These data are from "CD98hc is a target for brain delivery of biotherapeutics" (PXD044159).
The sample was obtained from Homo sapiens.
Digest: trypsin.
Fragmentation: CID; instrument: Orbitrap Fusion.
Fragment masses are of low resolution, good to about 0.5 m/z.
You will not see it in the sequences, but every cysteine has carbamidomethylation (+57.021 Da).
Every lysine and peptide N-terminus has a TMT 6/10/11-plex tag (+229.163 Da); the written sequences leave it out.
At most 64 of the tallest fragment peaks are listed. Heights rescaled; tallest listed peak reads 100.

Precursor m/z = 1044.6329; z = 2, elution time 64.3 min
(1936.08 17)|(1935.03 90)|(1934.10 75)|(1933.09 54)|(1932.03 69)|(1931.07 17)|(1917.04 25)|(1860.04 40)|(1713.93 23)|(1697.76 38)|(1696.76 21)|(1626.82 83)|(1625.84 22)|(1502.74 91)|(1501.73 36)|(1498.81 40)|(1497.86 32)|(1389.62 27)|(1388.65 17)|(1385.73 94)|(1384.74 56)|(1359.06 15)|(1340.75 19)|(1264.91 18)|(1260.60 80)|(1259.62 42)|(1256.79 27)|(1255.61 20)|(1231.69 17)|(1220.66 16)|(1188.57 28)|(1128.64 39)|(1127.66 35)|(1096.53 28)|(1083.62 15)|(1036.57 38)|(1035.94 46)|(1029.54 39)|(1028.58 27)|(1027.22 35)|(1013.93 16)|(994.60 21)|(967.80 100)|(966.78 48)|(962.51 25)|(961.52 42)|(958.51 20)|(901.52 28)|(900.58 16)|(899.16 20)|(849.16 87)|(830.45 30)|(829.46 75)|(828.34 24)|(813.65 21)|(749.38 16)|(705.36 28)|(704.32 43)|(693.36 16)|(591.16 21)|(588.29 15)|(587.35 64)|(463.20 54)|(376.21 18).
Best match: KLEAQVQELQSK
Match probability: 0.99
Mods: only the fixed ones
Molecular formula: C84[13C]12H165N20[15N]3O27
Calculated monoisotopic mass: 2087.2559 Da
Intensity explained: 35%
Bond coverage: 11 of 11
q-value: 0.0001
Species: Homo sapiens
Order not fixed by the main ion series: none
Identified fragments: y1+ (376.21), y2+ (463.20), b1+ (587.35), b1+ iso1 (588.29), y3+ (591.16), y4+ (704.32), b9++ (749.38), b10++ (813.65), b3+ (829.46), b3+ iso1 (830.45), b4+ (900.58), y6+ (961.52), y6+ iso1 (962.51), b5+ (1028.58), precursor-H2O++ (1035.94), precursor-NH3++ (1036.57), b6+ (1127.66), y8+ (1188.57), b7+ (1255.61), y9+ (1259.62), b8+ (1384.74), y10+ (1388.65), b9+ (1497.86), y11+ (1501.73), b10+ (1625.84)